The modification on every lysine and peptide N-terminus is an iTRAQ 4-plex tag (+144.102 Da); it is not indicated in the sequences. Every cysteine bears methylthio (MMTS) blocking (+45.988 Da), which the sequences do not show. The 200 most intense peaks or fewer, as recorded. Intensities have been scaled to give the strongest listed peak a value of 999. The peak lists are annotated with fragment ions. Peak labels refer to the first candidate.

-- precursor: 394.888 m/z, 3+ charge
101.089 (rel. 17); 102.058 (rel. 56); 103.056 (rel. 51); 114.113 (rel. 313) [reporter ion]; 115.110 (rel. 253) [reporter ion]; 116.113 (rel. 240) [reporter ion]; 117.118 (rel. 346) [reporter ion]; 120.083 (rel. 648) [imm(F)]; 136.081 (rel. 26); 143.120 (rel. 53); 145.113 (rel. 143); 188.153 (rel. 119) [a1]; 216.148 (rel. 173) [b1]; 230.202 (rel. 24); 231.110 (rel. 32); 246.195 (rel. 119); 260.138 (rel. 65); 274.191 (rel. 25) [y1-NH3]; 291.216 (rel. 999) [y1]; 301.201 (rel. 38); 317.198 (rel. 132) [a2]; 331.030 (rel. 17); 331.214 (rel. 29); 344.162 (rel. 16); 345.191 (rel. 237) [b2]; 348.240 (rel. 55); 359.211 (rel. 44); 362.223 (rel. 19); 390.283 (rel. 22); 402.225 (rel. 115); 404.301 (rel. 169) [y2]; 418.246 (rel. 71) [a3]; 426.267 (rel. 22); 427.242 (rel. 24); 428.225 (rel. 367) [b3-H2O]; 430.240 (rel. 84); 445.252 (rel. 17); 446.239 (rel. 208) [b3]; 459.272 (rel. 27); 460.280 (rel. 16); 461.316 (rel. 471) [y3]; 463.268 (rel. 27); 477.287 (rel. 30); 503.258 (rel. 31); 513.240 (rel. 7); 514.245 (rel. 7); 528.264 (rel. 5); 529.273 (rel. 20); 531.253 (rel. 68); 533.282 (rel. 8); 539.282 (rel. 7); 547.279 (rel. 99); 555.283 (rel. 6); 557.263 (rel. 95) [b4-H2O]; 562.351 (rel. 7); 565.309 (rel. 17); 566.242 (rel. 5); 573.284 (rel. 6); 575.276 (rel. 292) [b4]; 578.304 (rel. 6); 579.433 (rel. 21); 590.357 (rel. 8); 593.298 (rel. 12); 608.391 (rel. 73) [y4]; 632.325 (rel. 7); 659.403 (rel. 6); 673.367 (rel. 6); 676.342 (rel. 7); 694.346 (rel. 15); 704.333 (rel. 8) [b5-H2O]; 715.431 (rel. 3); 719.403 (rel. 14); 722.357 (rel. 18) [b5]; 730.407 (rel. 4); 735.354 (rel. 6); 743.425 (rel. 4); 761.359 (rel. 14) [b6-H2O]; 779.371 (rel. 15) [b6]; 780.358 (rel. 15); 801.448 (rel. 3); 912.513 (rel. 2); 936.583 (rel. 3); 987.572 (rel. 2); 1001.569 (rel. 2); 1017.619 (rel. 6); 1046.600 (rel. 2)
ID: AETEFGIK
Est. probability: 99%
Other possibilities: none
Mods: only the fixed ones | Formula: C48[13C]6H87N11[15N]2O16 | Intensity explained: 76% | Backbone bonds with an ion: 7 of 7 | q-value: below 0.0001 | Source protein: Disulfide reductase (DN052_09105, A0A2W1KFS0) | Residues: 254-261 | Organism: Acidithiobacillus ferrooxidans | Measured neutral mass: 1181.642 Da

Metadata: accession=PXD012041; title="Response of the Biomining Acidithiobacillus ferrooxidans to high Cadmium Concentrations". Origin (species): Acidithiobacillus ferrooxidans ATCC 53993. Sample conditions: strain: ATCC 53993; material: cells; itraq mix: control (114), adapted to 100 mM CdSO4 (115), 60 min shock in 75 mM CdSO4 (116). Protease: trypsin. Instrument used: TripleTOF 5600.